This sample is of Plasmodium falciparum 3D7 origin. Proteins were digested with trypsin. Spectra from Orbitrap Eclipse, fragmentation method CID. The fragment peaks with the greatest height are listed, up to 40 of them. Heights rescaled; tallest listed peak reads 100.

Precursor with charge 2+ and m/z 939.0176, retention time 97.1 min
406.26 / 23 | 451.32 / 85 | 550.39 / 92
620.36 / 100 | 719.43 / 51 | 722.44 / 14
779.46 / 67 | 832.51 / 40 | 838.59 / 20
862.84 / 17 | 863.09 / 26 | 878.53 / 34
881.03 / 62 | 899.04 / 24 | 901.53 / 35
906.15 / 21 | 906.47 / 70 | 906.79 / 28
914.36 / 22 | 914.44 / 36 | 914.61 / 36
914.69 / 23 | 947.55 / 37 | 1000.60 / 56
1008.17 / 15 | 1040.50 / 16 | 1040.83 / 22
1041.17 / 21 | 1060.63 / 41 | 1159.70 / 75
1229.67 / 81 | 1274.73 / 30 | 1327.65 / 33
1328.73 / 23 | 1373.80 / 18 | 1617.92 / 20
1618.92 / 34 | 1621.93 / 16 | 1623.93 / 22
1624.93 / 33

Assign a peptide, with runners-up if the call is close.
[+304.2071]-TVDVIS[+79.9663]VGGDVK[+304.2071] - confident, 99%

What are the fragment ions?
b1: 406.26
y1: 451.32
y2: 550.39
b3: 620.36
b4: 719.43
y4: 722.44
y5: 779.46
b5: 832.51
y6: 878.53
b6-H3PO4: 901.53
y7-H3PO4: 947.55
b7-H3PO4: 1000.60
y8-H3PO4: 1060.63
y9-H3PO4: 1159.70
b10-H3PO4: 1229.67
y10-H3PO4: 1274.73
b10: 1327.65
b11-H3PO4: 1328.73
y11-H3PO4: 1373.80

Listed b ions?
b1, b3, b4, b5 and b10.

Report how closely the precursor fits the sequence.
The calculated m/z is 939.0175, so the error is +0.1 ppm.

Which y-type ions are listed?
y1, y2, y4, y5 and y6.